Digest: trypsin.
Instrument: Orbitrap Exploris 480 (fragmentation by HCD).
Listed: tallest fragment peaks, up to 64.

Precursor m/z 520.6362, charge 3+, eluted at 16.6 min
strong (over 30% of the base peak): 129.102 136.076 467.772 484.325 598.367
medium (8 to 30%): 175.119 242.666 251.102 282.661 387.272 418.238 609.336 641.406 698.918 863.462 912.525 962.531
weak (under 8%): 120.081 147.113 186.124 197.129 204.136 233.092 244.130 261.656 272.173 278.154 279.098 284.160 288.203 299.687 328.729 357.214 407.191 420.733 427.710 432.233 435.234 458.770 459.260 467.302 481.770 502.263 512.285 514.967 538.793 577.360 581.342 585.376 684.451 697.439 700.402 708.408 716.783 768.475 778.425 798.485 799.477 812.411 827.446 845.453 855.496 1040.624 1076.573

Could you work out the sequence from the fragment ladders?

At charge 3+, a precursor m/z of 520.6362 gives a neutral mass of 1558.887 Da.

y fragments, read from the C-terminus, starting with one water and one proton (19.018):
y1 175.119: +156.101 = R
y2 288.203: +113.084 = L/I
y3 387.272: +99.069 = V
y4 484.325: +97.053 = P
y5 598.367: +114.042 = N
y6 697.439: +99.072 = V
y7 768.475: +71.036 = A
y9 912.525: +144.050 = a gap that fits G + S (order open)
y10 1040.624: +128.099 = K
Mass difference, last y ion to MH+: 519.27 = residues not identified by this step

The b series goes from the N-terminus, and its starting value is a proton (1.007):
b2 279.098: +278.091 = a gap that fits D + Y, or F + M, or M + M(+15.99) (order open)
b3 407.191: +128.093 = K
b? 863.462: +456.271 = residues not identified by this step
b? 962.531: +99.069 = V
b? 1076.573: +114.042 = N

From b 407.191, y 1040.624 and the neutral mass: 113.09 = L/I

Together the steps give (278.091 Da)KLK(144.050 Da)AVNPVLR, with each open stretch written as its mass. I and L are not distinguished.

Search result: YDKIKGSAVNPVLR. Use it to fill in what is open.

YD weighs 278.090, for the gap of 278.091.
GS weighs 144.053, for the gap of 144.050.
Peptide mass: 1558.883 Da (calculated).

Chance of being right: 99%
Peak annotations:
136.076 imm. Y
175.119 y1
186.124 KG internal
197.129 PV internal
242.666 y4²⁺
244.130 DK internal
251.102 a2
279.098 b2
288.203 y2
299.687 y5²⁺
357.214 DKI internal
387.272 y3
407.191 b3
432.233 b8²⁺
467.302 y4-NH3
481.770 b9²⁺
484.325 y4
502.263 b4-H2O
538.793 b10²⁺
577.360 y11²⁺
581.342 y5-NH3
598.367 y5
641.406 y12²⁺
697.439 y6
698.918 y13²⁺
768.475 y7
845.453 b8-H2O
863.462 b8
912.525 y9
962.531 b9
1040.624 y10
1076.573 b10